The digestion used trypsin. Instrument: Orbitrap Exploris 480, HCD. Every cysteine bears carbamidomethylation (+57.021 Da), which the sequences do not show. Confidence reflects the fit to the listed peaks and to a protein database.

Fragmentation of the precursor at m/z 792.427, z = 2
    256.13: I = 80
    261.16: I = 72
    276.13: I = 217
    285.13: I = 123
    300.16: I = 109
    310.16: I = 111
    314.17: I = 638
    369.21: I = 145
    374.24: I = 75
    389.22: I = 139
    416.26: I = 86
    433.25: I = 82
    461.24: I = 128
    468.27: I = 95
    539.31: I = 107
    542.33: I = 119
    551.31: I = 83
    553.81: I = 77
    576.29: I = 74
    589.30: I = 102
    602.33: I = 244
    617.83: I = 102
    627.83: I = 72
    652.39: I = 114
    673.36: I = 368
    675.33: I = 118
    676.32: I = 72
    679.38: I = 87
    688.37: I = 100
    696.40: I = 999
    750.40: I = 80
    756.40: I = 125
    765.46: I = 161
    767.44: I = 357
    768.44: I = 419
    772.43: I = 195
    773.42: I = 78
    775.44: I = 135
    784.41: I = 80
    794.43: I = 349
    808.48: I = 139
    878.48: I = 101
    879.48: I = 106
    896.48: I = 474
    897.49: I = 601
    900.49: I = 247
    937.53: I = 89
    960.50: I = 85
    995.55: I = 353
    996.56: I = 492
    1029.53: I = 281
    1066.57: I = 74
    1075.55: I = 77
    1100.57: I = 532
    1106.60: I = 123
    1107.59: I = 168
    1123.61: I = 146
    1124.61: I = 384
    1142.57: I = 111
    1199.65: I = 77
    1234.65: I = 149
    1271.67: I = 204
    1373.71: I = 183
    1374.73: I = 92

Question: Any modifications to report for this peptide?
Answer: No modifications to list.

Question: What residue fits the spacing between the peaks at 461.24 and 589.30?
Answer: The difference is 128.06, which corresponds to glutamine (Q), residue mass 128.06.

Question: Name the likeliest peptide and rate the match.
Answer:
1) AELFQVEAPGPANLK - very strong

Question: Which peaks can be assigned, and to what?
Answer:
int VEA	300.16
b3	314.17
y3	374.24
int LFQ	389.22
a4	433.25
b4	461.24
y5	542.33
y11-NH3 2+	553.81
b5	589.30
y7-NH3	679.38
b6	688.37
y7	696.40
y8	767.44
y9-H2O	878.48
y9-H2O isotope	879.48
y9	896.48
y10	995.55
y11-NH3	1106.60
y11	1123.61

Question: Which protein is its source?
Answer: Endonuclease MutS2 (mutS2, A0AAE6G1J7), residues 629 to 643.

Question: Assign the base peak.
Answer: The identity of the m/z 696.40 peak is y7: the last 7 residues (PGPANLK), charge 1+.